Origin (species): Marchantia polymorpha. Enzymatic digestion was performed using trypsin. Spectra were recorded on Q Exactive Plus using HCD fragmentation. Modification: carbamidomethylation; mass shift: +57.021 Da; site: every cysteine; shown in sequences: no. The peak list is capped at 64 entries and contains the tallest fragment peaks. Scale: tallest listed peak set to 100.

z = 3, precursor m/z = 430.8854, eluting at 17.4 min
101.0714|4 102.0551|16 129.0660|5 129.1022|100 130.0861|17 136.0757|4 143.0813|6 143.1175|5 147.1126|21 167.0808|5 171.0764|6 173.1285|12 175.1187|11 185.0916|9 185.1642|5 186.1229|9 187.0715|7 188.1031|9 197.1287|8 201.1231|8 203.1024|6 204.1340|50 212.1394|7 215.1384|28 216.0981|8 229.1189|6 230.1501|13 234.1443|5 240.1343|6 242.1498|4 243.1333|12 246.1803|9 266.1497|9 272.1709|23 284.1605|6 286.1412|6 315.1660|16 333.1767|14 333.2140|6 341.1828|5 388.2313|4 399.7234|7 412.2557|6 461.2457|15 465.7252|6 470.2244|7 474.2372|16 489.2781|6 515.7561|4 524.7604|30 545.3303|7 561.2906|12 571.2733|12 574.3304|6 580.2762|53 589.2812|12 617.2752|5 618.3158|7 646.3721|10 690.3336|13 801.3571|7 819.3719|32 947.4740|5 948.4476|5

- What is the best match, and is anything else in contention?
  IETKEEEVEGK [0.99]

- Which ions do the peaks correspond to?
  147.11 = y1; 204.13 = y2; 333.18 = y3; 561.29 = y5; 690.33 = y6; 819.37 = y7; 947.47 = y8; 474.24 = y8^2+; 524.76 = y9^2+; 589.28 = y10^2+; 243.13 = b2; 129.10 = y1-H2O; 130.09 = y1-NH3; 186.12 = y2-H2O; 315.17 = y3-H2O; 801.36 = y7-H2O; 465.73 = y8-NH3^2+; 515.76 = y9-H2O^2+; 580.28 = y10-H2O^2+; 215.14 = a2; 187.07 = internal-EG; 201.12 = internal-EV-CO; 212.14 = internal-TK-H2O; 229.12 = internal-EV; 230.15 = internal-TK; 286.14 = internal-VEG; 102.06 = immonium E

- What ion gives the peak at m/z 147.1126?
  m/z 147.1126, ion y1, the last residue (K), charge 1+.

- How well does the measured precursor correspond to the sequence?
  Theoretical m/z = 430.8856, thus error = -0.5 ppm.

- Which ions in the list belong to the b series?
  b2.